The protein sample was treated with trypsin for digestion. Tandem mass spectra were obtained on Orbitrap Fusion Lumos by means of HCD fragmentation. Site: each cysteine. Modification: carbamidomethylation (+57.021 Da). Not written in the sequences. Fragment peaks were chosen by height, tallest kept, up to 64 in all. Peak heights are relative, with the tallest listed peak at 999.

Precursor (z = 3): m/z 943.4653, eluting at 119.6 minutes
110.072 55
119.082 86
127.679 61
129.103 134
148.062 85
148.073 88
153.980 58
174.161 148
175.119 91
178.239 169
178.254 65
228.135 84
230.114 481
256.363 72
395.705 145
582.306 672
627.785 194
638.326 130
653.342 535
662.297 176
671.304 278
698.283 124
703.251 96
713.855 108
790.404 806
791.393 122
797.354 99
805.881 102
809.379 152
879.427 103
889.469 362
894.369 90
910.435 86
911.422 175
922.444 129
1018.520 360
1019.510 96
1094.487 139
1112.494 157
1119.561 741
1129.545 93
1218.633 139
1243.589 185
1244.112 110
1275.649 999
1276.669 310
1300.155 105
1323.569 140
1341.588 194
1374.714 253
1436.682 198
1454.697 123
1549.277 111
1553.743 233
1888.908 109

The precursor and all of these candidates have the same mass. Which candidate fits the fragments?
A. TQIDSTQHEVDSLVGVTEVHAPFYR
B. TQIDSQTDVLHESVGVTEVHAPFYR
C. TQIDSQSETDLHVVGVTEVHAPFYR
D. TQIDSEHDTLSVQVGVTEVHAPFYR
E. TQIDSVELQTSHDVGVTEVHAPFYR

The answer is A, TQIDSTQHEVDSLVGVTEVHAPFYR. Compare the matched b and y ions: 22 for A, 18 for B, 18 for C, 18 for D and 18 for E.

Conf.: near certain
Identified fragments: {"175.119": "y1", "582.306": "y4", "653.342": "y5", "790.404": "y6", "395.705": "y6^2", "889.469": "y7", "1018.520": "y8", "1119.561": "y9", "1218.633": "y10", "1275.649": "y11", "638.326": "y11^2", "1374.714": "y12", "1243.589": "y22^2", "1300.155": "y23^2", "230.114": "b2", "911.422": "b8", "627.785": "b11^2", "1341.588": "b12", "671.304": "b12^2", "1454.697": "b13", "1553.743": "b14", "805.881": "b15^2", "1019.510": "y18-NH3^2", "1323.569": "b12-H2O", "662.297": "b12-H2O^2", "1436.682": "b13-H2O", "110.072": "Imm-H"}